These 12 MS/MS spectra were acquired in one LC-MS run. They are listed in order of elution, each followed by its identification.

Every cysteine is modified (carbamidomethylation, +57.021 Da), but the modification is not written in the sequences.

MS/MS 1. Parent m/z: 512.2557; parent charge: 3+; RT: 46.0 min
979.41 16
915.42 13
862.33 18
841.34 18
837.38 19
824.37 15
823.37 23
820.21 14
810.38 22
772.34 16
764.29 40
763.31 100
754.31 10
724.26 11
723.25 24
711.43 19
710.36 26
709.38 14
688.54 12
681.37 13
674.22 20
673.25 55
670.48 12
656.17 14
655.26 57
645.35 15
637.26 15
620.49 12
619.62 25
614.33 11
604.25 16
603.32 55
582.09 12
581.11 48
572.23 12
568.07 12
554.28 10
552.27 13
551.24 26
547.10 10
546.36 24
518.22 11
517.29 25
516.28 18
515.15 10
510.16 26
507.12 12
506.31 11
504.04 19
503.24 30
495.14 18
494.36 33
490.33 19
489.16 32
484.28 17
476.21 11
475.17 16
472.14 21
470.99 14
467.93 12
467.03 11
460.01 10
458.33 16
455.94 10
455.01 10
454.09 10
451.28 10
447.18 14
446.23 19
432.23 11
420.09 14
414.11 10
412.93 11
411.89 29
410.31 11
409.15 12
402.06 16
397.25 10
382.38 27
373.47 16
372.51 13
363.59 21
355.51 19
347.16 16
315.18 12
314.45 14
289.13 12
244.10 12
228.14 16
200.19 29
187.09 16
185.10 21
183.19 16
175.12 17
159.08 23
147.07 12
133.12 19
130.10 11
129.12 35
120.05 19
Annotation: y1 +K at 147.07; y3 +AA at 289.13; y5 +NL at 516.28; y6 +S at 603.32; y7 +C at 763.31; y7^2 at 382.38; y8 +V at 862.33; y9^2 +S at 475.17; b2 +GT at 159.08; b4 +KD at 402.06; b5 +S at 489.16; b7 +PS at 673.25; b8 +V at 772.34; b10^2 +CS at 510.16; y1-H2O at 129.12; b5-NH3 at 472.14; b7-H2O at 655.26; y6 iso1 at 604.25; b7-H2O iso1 at 656.17; b7 iso1 at 674.22; y7 iso1 at 764.29
Hits:
1. GTKDSPSVCSNLAAK (confidence 99%)
PTMs: only the fixed ones
Error: -0.3 ppm

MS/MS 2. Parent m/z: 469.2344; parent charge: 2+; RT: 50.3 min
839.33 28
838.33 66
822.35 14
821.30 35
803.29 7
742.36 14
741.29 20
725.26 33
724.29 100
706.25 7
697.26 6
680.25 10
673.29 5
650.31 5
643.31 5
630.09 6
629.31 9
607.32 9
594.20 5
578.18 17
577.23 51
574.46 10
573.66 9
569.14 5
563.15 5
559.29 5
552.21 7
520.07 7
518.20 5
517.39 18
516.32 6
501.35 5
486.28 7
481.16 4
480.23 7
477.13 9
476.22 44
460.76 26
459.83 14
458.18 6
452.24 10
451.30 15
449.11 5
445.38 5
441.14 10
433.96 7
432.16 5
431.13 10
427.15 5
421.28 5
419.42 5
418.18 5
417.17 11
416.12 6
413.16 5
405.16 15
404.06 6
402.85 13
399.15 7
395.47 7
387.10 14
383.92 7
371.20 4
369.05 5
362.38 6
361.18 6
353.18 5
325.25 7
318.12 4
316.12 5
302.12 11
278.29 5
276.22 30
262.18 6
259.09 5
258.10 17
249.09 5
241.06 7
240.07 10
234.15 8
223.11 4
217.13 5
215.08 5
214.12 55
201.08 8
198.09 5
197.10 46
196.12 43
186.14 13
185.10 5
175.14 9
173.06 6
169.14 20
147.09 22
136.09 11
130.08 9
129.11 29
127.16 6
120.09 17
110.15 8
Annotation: y1 +K at 147.09; y2 +E at 276.22; y3 +E at 405.16; y4 +A at 476.22; y5 +T at 577.23; y6 +F at 724.29; y7 +N at 838.33; b2 +VN at 214.12; b3 +F at 361.18; y1-H2O at 129.11; y2-H2O at 258.10; y4-H2O at 458.18; y5-H2O at 559.29; y7-NH3 at 821.30; b2-H2O at 196.12; b2-NH3 at 197.10; b5-NH3 at 516.32; a2 at 186.14; imm(F) at 120.09; y4 iso1 at 477.13; y5 iso1 at 578.18; y6 iso1 at 725.26; y7-NH3 iso1 at 822.35; y7 iso1 at 839.33
Hits:
1. VNFTAEEK (confidence 99%)
PTMs: none
Error: -1.1 ppm

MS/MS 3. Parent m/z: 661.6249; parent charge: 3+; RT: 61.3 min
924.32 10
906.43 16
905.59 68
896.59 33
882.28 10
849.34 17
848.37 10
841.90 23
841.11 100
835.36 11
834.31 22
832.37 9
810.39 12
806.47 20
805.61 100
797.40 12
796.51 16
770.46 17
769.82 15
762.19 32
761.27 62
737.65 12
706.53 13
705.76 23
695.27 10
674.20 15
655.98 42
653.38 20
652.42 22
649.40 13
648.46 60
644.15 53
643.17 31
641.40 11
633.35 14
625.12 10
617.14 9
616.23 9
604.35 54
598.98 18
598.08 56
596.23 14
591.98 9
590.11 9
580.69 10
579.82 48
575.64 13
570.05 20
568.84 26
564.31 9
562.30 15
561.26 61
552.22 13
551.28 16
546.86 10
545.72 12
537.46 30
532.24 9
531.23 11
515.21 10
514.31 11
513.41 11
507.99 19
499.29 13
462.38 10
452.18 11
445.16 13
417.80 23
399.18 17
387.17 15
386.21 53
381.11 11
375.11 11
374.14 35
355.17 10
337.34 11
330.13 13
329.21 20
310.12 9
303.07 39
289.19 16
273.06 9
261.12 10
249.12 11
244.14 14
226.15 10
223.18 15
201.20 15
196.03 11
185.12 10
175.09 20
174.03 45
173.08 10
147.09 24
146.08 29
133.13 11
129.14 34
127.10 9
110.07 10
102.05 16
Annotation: y3 +GGR at 289.19; y4 +P at 386.21; y6 +CK at 674.20; y7 +C at 834.31; y10^2 +PGL at 551.28; y11^2 +G at 579.82; y12^2 +H at 648.46; y13^2 +D at 705.76; y14^2 +Q at 769.82; y15^2 +A at 805.61; y15^3 at 537.46; y16^2 +A at 841.11; y16^3 at 561.26; y17^2 +E at 905.59; b1 +[Acetyl]-M at 174.03; b2 +E at 303.07; b3 +A at 374.14; b4 +A at 445.16; b8 at 882.28; a1 at 146.08; imm(H) at 110.07; b3 iso1 at 375.11; y4 iso1 at 387.17; y7 iso1 at 835.36
Hits:
1. [Acetyl]-MEAAQDHGPGLCCKPGGR (confidence 99%)
PTMs: acetylation on the N-terminus
Error: -1.4 ppm

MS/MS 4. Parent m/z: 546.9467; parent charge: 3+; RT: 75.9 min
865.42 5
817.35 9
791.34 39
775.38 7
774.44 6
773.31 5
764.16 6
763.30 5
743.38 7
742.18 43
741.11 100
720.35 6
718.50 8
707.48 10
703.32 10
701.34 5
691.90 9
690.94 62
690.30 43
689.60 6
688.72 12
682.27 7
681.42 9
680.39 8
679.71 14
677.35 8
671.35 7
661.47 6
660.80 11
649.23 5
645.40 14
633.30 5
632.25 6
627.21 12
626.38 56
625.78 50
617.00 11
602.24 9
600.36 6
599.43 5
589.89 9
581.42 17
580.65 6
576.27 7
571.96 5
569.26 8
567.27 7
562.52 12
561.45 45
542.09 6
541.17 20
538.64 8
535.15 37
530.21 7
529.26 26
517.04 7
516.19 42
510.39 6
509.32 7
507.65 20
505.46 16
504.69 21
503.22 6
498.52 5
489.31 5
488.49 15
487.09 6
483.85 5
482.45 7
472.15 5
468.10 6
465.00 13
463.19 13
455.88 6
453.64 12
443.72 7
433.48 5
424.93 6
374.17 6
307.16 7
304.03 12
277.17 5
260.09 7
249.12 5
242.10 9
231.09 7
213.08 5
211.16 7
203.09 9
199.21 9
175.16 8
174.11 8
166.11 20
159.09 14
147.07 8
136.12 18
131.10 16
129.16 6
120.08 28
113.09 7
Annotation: y1 +R at 175.16; y2^2 +R at 166.11; y5 +IYL at 720.35; y6^2 +Q at 424.93; y7^2 +C at 504.69; y8^2 +I at 561.45; y9^2 +E at 625.78; y10^2 +E at 690.30; y11^2 +T at 741.11; b2 +GT at 159.09; b3 +T at 260.09; b3-H2O at 242.10; a2 at 131.10; b7 or y12^2 at 791.34; p-H2O^3 at 541.17; imm(Y) at 136.12
Hits:
1. GTTEEICQIYLRR (confidence 99%)
PTMs: only the fixed ones
Error: -0.8 ppm

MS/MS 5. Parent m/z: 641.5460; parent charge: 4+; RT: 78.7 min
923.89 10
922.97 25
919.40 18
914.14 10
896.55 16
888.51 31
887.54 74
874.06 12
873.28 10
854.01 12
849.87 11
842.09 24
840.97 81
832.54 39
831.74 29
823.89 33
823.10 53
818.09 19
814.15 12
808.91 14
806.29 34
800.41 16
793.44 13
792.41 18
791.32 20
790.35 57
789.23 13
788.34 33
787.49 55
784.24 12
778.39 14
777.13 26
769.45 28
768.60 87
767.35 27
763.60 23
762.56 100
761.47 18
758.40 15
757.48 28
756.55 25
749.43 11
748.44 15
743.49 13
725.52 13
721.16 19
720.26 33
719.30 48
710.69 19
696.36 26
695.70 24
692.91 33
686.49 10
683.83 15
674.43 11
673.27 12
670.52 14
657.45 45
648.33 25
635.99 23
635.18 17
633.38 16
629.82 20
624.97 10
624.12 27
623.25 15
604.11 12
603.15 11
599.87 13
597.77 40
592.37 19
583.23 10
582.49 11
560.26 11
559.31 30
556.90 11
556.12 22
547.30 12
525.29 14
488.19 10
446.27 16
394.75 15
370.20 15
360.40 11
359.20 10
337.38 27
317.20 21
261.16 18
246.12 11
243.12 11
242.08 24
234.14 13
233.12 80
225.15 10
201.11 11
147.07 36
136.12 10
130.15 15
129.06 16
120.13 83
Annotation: y1 +K at 147.07; y2 +V at 246.12; y3 +A at 317.20; y4 +E at 446.27; y5 +L at 559.31; y6 +C at 719.30; y7 +A at 790.35; y8 +E at 919.40; y20^3 at 768.60; b2 +FI at 261.16; b5 +EEE at 648.33; b11^2 at 686.49; b13^2 +SD at 787.49; b14^2 +A at 823.10; b15^2 +E at 887.54; b16^2 +A at 922.97; a2 at 233.12; y21^3 or b21^3 at 806.29; imm(F) at 120.13; y5 iso1 at 560.26; y7 iso1 at 791.32
Hits:
1. FIEEESLRDHDSDAEACLEAVK (confidence 99%)
PTMs: only the fixed ones
Error: +0.2 ppm

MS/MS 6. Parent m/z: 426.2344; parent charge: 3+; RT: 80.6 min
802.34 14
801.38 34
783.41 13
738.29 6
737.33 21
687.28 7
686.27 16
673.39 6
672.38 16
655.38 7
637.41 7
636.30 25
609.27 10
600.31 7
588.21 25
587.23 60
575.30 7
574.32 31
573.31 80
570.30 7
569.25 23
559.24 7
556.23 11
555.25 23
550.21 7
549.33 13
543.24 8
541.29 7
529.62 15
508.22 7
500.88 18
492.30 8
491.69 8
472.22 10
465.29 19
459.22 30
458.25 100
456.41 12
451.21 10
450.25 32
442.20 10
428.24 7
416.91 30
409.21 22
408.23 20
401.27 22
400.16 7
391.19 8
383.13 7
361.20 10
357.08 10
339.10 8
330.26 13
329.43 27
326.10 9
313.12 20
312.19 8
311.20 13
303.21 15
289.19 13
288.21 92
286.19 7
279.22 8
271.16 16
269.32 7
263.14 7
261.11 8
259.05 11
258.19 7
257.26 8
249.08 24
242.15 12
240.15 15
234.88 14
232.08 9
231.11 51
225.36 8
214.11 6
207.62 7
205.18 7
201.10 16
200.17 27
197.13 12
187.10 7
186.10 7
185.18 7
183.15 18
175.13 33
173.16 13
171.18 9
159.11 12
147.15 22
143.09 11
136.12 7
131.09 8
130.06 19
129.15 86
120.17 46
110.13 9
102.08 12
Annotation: y1 +R at 175.13; y2 +L at 288.21; y3 +L at 401.27; y4 +G at 458.25; y5 +D at 573.31; y6 +V at 672.38; y7 +E at 801.38; y8^2 +K at 465.29; y9^2 +A at 500.88; b5^2 at 303.21; y2-NH3 at 271.16; y6-NH3 at 655.38; b2-H2O at 259.05; b5-H2O at 587.23; a1 at 102.08; a2 at 249.08; imm(F) at 120.17; b5-H2O iso1 at 588.21; y6 iso1 at 673.39; y7 iso1 at 802.34
Hits:
1. EFAKEVDGLLR (confidence 99%)
PTMs: none
Error: -0.7 ppm

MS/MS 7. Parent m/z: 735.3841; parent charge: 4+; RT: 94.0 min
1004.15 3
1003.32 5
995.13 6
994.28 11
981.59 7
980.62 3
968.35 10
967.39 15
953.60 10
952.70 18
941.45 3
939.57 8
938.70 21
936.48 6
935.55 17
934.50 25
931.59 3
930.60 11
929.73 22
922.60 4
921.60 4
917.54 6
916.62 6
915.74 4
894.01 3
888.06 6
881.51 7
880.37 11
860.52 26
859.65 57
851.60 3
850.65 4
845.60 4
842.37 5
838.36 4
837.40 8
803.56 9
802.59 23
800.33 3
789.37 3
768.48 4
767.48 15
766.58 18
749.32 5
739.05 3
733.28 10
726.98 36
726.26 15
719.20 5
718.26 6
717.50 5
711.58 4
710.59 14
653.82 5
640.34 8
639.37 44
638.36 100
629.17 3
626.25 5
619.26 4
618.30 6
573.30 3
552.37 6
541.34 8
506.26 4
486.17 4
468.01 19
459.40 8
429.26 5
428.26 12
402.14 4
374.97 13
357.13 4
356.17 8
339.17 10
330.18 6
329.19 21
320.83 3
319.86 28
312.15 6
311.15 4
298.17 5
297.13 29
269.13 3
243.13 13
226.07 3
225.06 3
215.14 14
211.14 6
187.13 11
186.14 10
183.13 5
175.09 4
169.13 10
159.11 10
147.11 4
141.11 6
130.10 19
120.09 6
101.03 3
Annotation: y1 +R at 175.09; y3 +PG at 329.19; y4 +V at 428.26; y5 +L at 541.34; y6 +P at 638.36; y6^2 at 319.86; y7 +Q at 766.58; y8 +A at 837.40; y9 +P at 934.50; y9^2 at 468.01; b2 +LE at 243.13; b7 at 842.37; b12^2 at 710.59; b14^2 +LA at 802.59; b15^2 +N at 859.65; b16^2 +W at 952.70; y3-H2O at 311.15; y3-NH3 at 312.15; y9-NH3 at 917.54; a2 or y2-NH3 at 215.14; imm(W) at 159.11; y4 iso1 at 429.26; y6 iso1 at 639.37; y8 iso1 at 838.36; y9 iso1 at 935.55
Hits:
1. LEQEVSRPIDHDLANWTPAQPLVPGR (confidence 99%)
PTMs: none
Error: -0.8 ppm

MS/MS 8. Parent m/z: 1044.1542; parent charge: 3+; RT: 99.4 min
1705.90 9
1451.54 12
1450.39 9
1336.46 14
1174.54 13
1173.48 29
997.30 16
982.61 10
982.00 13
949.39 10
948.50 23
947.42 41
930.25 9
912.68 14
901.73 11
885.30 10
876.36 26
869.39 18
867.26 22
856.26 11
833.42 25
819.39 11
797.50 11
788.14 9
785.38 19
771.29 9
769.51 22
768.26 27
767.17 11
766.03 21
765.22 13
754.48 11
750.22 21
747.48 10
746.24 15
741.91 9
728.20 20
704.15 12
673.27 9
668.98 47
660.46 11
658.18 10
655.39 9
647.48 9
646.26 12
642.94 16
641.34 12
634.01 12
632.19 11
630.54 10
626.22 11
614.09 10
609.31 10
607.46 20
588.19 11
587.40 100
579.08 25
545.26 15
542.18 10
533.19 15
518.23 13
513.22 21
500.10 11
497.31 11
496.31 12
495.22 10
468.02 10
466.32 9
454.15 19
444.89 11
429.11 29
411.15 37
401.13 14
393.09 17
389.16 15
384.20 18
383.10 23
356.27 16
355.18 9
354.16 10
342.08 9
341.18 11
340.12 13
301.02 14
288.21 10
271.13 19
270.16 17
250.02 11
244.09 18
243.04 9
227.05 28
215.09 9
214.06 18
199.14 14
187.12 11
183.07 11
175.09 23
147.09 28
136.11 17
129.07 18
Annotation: y1 +R at 175.09; y2 +L at 288.21; y3 +T at 389.16; y4 +E at 518.23; y5 +N at 632.19; y6 +N at 746.24; y7 +S at 833.42; y8 +N at 947.42; y10 +PE at 1173.48; y10^2 at 587.40; y11 +Y at 1336.46; y11^2 at 668.98; y15 at 1705.90; b3 +GGE at 244.09; b4 +G at 301.02; b6 +GA at 429.11; b9 +PEI at 768.26; b16^2 at 741.91; y2-H2O at 270.16; y2-NH3 at 271.13; b5-H2O at 340.12; b6-H2O at 411.15; a6 at 401.13; imm(Y) at 136.11; y8 iso1 at 948.50; y10 iso1 at 1174.54
Hits:
1. GGEGGAPEINCNGVIGVVNYPENSNNETLR (confidence 99%)
PTMs: only the fixed ones
Error: -0.4 ppm

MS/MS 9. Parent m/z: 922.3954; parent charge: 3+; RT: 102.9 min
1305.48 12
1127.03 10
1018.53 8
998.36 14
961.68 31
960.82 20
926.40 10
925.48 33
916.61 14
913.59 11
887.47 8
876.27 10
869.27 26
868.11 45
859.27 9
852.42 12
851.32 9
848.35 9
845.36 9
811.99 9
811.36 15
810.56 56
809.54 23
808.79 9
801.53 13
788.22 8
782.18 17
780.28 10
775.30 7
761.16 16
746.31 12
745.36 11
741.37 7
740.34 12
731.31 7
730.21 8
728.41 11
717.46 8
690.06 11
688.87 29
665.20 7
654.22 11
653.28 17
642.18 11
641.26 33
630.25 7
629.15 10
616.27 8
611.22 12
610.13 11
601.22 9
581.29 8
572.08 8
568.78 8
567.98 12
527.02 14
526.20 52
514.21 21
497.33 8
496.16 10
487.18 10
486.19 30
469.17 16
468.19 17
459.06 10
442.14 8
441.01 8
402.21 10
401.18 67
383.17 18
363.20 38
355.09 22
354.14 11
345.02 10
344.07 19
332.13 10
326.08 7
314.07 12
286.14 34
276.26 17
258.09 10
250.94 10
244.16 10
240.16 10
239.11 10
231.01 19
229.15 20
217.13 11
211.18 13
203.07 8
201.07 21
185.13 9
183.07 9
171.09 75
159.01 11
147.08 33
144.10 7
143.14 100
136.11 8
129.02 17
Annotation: y1 +K at 147.08; y2 +E at 276.26; y3 +S at 363.20; y4 +Y at 526.20; y5 +D at 641.26; y6 +V at 740.34; y8 +EE at 998.36; y11 +GLH at 1305.48; y11^2 at 653.28; y12^2 +A at 688.87; y13^2 +W at 782.18; y14^2 +G at 810.56; y15^2 +D at 868.11; y16^2 +D at 925.48; y17^2 +A at 960.82; y18^2 +D at 1018.53; b2 +GL at 171.09; b3 +D at 286.14; b4 +D at 401.18; b5 +L at 514.21; b7 +DT at 730.21; b8 +D at 845.36; y7-H2O at 851.32; b4-H2O at 383.17; b6-H2O at 611.22; a2 at 143.14; a5 at 486.19; a6 at 601.22; a3 or y2-H2O at 258.09; imm(Y) at 136.11; imm(W) at 159.01; b4 iso1 at 402.21; y4 iso1 at 527.02; y5 iso1 at 642.18; y6 iso1 at 741.37
Hits:
1. GLDDLDTDADDGWAGLHEEVDYSEK (confidence 99%)
PTMs: none
Error: +0.7 ppm

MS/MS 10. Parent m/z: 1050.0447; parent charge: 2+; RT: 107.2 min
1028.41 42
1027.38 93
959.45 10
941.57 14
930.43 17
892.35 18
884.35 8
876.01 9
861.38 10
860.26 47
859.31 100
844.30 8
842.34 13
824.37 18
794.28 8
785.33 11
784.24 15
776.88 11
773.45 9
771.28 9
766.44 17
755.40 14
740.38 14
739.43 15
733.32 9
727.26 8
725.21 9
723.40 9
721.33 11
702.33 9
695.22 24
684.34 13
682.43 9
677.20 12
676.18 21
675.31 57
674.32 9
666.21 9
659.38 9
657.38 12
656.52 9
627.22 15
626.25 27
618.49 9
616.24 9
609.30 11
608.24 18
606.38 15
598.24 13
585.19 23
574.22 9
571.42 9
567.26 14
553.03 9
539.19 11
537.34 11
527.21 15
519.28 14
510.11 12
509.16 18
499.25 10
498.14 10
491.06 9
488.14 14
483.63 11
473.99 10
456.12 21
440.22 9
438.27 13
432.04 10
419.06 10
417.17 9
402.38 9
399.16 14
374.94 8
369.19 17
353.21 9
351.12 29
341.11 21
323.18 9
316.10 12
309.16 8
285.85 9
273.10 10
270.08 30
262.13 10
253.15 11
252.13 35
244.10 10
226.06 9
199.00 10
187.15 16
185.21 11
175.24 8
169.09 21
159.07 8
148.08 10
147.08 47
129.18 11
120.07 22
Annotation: y1 +K at 147.08; y2 +P at 244.10; y6 at 675.31; y8 +PS at 859.31; y9 +A at 930.43; y10 +P at 1027.38; b2 +SV at 187.15; b7 at 702.33; b10 +SAV at 959.45; b2-H2O at 169.09; b3-H2O at 316.10; b6-H2O at 585.19; b7-H2O at 684.34; b8-H2O at 771.28; b10-H2O at 941.57; a2 at 159.07; a7 at 674.32; b9-H2O or y8-NH3 at 842.34; imm(F) at 120.07; y6 iso1 at 676.18; y8 iso1 at 860.26; y10 iso1 at 1028.41
Hits:
1. SVFPATVSAVLPAPSPCSSPK (confidence 99%)
PTMs: only the fixed ones
Error: -1.0 ppm

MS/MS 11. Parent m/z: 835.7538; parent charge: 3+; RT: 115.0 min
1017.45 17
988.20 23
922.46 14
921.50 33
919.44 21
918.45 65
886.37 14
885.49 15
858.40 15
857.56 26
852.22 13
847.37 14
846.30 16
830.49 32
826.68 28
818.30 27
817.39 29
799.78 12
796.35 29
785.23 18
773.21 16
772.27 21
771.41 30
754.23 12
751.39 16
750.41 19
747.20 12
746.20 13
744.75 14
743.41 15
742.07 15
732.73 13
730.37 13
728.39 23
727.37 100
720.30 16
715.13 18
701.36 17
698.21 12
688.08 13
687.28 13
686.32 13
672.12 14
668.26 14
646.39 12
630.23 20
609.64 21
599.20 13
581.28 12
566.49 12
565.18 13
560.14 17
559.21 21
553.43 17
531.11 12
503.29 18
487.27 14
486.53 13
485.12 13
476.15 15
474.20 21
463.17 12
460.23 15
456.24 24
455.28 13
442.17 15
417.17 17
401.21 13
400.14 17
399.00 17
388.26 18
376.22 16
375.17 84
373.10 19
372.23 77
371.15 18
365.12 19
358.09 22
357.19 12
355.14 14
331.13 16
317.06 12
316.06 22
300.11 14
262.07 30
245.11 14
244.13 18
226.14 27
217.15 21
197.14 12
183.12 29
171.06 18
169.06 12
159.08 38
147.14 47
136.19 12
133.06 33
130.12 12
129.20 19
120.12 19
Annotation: y1 +K at 147.14; y3 +PK at 372.23; y4 +D at 487.27; y7 +GNL at 771.41; y8 +F at 918.45; y9 +V at 1017.45; y14^2 at 750.41; y15^2 +C at 830.49; y18^2 +SEV at 988.20; b2 +IG at 171.06; b3 +C at 331.13; b5 +SL at 531.11; b8 +SEV at 846.30; b13^2 at 701.36; b4-H2O at 400.14; imm(F) at 120.12; y3 iso1 at 373.10; y8 iso1 at 919.44
Hits:
1. IGCSLSEVCPLANSVFGNLDPKK (confidence 99%)
PTMs: only the fixed ones
Error: -0.3 ppm

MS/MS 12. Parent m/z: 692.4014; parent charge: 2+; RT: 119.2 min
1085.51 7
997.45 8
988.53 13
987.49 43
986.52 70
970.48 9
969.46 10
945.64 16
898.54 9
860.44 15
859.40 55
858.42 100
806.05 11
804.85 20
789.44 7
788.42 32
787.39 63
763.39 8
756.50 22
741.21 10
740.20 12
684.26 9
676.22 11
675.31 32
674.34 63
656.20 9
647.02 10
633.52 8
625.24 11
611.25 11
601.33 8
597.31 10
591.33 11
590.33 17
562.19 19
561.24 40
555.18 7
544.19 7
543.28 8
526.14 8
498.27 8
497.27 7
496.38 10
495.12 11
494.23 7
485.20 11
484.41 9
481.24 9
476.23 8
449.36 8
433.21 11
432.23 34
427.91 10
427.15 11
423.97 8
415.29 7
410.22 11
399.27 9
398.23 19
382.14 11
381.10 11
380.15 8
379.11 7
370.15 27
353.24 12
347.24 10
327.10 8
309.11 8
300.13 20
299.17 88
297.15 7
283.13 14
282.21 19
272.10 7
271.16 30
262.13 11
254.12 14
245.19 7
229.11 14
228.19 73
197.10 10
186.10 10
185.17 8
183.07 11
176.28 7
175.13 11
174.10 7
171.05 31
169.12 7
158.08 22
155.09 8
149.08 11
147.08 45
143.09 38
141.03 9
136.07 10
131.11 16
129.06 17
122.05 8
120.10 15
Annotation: y1 +R at 175.13; y2 +S at 262.13; y4 +GL at 432.23; y5 +E at 561.24; y6 +I at 674.34; y7 +L at 787.39; y8 +A at 858.42; y9 +Q at 986.52; y10 +V at 1085.51; b2 +AV at 171.05; b3 +G at 228.19; b4 +A at 299.17; b5 +V at 398.23; b6 +Q at 526.14; b7 +A at 597.31; y1-NH3 at 158.08; y2-NH3 at 245.19; y4-NH3 at 415.29; y9-NH3 at 969.46; b5-H2O at 380.15; a2 at 143.09; a4 at 271.16; a5 at 370.15; a6 at 498.27; y5-H2O or y10^2 at 543.28; y4 iso1 at 433.21; y5 iso1 at 562.19; y6 iso1 at 675.31; y7 iso1 at 788.42; y8 iso1 at 859.40; y9 iso1 at 987.49
Hits:
1. AVGAVQALIEGLSR (confidence 99%)
PTMs: none
Error: +0.1 ppm

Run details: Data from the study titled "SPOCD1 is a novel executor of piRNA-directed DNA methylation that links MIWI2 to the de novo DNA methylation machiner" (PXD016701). Sample: Mus musculus. The study asks how the piRNA-guided protein MIWI2 directs de novo DNA methylation of young transposable elements in male foetal germ cells. Anti-HA affinity purifications from foetal testes of mice carrying HA-tagged SPOCD1 were compared with the same purification from wild-type testes to find SPOCD1-associated proteins, with lysates treated with benzonase. Recorded for this sample: material: foetal testis; time: embryonic day 16.5; genotype: Spocd1 HA-tagged (Spocd1HA/+); treatment: benzonase; extract: anti-HA immunoprecipitation. Digestion: trypsin. Recorded with HCD fragmentation (instrument: Orbitrap Fusion Lumos). The fragment scans are low resolution (about ±0.5 m/z).